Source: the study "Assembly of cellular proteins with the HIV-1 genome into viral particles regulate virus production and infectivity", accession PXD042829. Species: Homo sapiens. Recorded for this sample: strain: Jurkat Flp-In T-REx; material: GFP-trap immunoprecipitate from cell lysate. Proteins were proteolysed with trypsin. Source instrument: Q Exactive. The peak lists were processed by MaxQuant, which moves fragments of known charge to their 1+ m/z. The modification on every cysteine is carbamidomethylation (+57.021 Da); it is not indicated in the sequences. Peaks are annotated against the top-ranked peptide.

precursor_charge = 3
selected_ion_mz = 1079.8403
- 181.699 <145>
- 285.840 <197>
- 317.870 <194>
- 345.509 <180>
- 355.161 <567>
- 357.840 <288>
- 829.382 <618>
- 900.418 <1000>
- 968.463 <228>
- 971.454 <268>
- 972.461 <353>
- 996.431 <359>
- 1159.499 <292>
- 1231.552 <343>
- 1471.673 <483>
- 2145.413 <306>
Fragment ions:
829.382	y9
900.418	y10 +A
971.454	y11 +A
355.161	b4
996.431	b9
1159.499	b10 +Y
1471.673	b13 +AQL
Interpretation: D(-h2o)SLGDFIEHYAQLGPSSPEQLAAGAEEGGGPR - 15%; alternatively DS(-h2o)LGDFIEHYAQLGPSSPEQLAAGAEEGGGPR - 10%; alternatively DSLGD(-h2o)FIEHYAQLGPSSPEQLAAGAEEGGGPR - 10%
Observed mass: 3236.499 Da